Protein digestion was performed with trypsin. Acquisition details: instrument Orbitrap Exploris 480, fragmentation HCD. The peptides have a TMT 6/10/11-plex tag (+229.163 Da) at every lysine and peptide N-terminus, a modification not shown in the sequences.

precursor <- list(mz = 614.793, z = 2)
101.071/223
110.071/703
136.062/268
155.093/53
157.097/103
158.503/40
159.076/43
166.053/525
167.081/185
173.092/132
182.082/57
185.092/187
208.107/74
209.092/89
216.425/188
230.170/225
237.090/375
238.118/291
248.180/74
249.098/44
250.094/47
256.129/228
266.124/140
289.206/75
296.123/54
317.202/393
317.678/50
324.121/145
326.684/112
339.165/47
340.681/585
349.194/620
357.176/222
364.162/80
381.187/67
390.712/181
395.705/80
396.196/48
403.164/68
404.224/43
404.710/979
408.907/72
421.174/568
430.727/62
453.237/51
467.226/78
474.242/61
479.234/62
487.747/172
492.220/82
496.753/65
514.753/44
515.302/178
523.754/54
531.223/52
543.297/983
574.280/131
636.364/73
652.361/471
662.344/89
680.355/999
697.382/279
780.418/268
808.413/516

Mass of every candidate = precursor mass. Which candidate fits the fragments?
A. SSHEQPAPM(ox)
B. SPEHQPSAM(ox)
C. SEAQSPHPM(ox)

B = SPEHQPSAM(ox).

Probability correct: 99%
Labelled peaks: b4 at 680.355, b3 at 543.297, b5²⁺ at 404.710, immonium H at 110.071, b4²⁺ at 340.681, y4 at 421.174, y1 at 166.053, b5 at 808.413, a4 at 652.361, b1 at 317.202, y2 at 237.090, int. PSA-H2O at 238.118, a5 at 780.418, int. PSA at 256.129, whole tag at 230.170, immonium Q at 101.071, y4-CH4SO at 357.176, int. PS at 185.092, int. PS-H2O at 167.081, a3 at 515.302, b7-H2O²⁺ at 487.747, y3 at 324.121, int. HQ at 266.124, y2-CH4SO at 173.092, int. PS-CO at 157.097, b4-H2O at 662.344, int. PEHQ at 492.220, int. PEH at 364.162, b5-H2O²⁺ at 395.705, a1 at 289.206, y4-H2O at 403.164, b7²⁺ at 496.753, b8-NH3²⁺ at 523.754, y5-H2O at 531.223, b6²⁺ at 453.237, b5-NH3²⁺ at 396.196, int. SA at 159.076